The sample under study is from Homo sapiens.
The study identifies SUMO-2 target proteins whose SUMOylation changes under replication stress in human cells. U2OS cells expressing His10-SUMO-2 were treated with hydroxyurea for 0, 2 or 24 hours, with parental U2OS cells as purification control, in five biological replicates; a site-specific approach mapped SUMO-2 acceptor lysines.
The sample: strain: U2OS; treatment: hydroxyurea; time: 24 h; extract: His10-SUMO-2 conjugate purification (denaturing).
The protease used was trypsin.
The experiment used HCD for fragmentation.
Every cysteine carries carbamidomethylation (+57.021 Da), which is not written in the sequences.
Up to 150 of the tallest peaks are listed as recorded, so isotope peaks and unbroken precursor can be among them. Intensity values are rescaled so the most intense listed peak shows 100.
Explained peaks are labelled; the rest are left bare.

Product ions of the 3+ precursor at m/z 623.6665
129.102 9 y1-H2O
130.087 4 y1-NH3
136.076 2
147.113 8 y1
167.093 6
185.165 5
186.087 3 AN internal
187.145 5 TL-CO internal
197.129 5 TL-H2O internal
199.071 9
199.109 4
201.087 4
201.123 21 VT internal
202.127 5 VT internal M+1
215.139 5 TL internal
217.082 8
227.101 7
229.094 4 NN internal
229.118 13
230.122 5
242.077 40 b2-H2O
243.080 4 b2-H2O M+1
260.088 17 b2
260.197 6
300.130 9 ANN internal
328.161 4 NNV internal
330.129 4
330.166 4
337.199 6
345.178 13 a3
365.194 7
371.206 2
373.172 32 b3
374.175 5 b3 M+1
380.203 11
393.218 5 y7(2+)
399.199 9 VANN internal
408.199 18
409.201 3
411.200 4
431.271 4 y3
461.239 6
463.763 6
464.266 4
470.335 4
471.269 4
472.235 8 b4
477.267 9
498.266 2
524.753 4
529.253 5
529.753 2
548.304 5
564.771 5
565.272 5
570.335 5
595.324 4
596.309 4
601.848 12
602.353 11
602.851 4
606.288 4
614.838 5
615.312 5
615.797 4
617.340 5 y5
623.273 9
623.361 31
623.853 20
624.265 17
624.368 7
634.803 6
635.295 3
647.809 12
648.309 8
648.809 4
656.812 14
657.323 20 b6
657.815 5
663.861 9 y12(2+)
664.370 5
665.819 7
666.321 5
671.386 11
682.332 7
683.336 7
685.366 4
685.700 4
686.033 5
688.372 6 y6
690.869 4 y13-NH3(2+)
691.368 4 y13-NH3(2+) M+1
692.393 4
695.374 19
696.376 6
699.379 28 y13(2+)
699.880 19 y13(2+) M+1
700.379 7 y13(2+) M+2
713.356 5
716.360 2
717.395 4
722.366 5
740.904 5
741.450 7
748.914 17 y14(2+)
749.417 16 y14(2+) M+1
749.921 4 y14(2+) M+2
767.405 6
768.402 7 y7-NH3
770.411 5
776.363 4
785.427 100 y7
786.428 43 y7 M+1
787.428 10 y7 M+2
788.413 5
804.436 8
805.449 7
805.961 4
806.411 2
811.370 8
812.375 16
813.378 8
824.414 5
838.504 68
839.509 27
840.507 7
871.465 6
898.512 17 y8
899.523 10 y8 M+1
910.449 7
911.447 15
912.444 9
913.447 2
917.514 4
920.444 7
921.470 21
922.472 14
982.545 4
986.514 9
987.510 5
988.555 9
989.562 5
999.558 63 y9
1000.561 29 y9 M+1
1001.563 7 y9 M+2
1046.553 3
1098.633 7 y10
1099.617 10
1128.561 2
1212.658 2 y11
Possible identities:
#1 [Carbamyl]-SELVANNVTLPAGEQRK (prob. 99%)
Modified residues: carbamylation on the N-terminus
Chemical formula: C78H133N25O28
Calculated monoisotopic mass: 1867.9752 Da
Mass error: +1.3 ppm
Share of listed intensity explained: 45%
Bonds covered: 13 of 16
Source protein: Lamina-associated polypeptide 2, isoform alpha (TMPO, P42166)
Protein positions: 18-34
Taxon: Homo sapiens
Neutral mass: 1867.978 Da
Order not fixed by the main ion series: S1-E2, G13-E14, Q15-R16
Apparently also in the isolation window: DVFHNHGIHATTIQPEFASVGSK/4 at m/z 623.81, with y5 477.267, y6 548.304, y7 695.374, y8 824.414, b8 920.444, y9 921.470